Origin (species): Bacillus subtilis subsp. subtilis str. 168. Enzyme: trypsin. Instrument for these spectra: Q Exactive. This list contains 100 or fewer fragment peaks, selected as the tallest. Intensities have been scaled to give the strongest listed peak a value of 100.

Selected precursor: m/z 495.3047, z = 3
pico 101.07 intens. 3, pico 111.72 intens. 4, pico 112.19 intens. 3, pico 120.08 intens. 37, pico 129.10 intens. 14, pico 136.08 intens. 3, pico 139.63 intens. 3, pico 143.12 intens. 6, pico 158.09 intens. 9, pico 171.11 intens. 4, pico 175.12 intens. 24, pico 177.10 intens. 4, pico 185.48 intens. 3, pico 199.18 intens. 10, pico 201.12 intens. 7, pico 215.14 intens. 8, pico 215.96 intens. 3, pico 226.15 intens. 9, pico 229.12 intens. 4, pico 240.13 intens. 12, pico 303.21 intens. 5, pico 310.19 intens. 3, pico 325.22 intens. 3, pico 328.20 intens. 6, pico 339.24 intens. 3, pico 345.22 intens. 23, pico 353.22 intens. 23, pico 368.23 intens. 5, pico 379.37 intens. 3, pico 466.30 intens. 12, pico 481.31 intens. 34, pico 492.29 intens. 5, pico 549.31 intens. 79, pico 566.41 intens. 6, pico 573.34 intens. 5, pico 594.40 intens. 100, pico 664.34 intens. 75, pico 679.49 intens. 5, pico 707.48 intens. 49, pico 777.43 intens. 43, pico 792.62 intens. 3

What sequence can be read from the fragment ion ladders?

At charge 3+, a precursor m/z of 495.3047 gives a neutral mass of 1482.892 Da.

y-ion ladder, read starting at the C-terminus, from H2O plus a proton (19.018):
y1 175.12: +156.10 = R
y3 345.22: +170.10 = a gap that may be A + V, or G + L/I (this step gives no order)
y4 492.29: +147.07 = F
y5 549.31: +57.02 = G
y6 664.34: +115.03 = D
y7 777.43: +113.09 = L/I
The gap from the last y ion to the whole peptide (MH+) is 706.47, which corresponds to residues not identified by this step

Start at 1.007 (a proton) and follow the b series from the N-terminus:
b2 226.15: +225.14 = a gap that may be K + P (this step gives no order)
b4 368.23: +142.08 = perhaps A + A
b5 481.31: +113.08 = L/I
b6 594.40: +113.09 = L/I
b7 707.48: +113.08 = L/I

So far the sequence reads <225.14><142.08>LLLLDGF<170.10>R, with masses in place of the unread parts. I and L are not distinguished.

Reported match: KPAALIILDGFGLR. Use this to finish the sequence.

225.14 = KP (calculated 225.148)
142.08 = AA (calculated 142.074)
170.10 = GL (calculated 170.106)
Peptide mass: 1482.892 Da (calculated).

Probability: 99%
Peak identities:
* 175.12 = y1
* 345.22 = y3
* 492.29 = y4
* 549.31 = y5
* 664.34 = y6
* 777.43 = y7
* 226.15 = b2
* 368.23 = b4
* 481.31 = b5
* 594.40 = b6
* 707.48 = b7
* 158.09 = y1-NH3
* 328.20 = y3-NH3
* 143.12 = internal GL-CO
* 171.11 = internal GL
* 201.12 = internal LD-CO
* 229.12 = internal LD
* 240.13 = internal PAA
* 353.22 = internal PAAL
* 466.30 = internal PAALI
* 120.08 = Imm-F